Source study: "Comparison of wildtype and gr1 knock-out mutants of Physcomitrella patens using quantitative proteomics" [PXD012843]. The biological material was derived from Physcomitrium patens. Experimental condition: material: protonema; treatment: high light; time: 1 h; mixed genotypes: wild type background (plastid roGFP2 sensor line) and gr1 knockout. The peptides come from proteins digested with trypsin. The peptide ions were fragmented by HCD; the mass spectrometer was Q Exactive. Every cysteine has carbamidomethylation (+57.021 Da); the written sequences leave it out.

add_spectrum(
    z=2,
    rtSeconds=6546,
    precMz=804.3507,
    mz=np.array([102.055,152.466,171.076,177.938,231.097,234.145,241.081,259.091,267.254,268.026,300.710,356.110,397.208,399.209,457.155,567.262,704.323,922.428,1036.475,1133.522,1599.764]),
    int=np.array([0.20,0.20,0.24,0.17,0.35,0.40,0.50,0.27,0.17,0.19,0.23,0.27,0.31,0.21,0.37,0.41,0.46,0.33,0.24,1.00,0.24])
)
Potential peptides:
1. EEDTPNFAGSYYSK (99%)
PTMs: none
Formula: C71H98N16O27
Theoretical neutral mass: 1606.6787 Da
Mass error: +5.0 ppm
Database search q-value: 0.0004
Measured neutral mass: 1606.687 Da
Explained peaks: 1133.522 = y10; 241.081 = b2-H2O; 704.323 = y6; 567.262 = y10++; 234.145 = y2; 457.155 = b4-H2O; 231.097 = a2; 922.428 = y8; 397.208 = y3; 259.091 = b2; 356.110 = b3-H2O; 1036.475 = y9; 102.055 = a1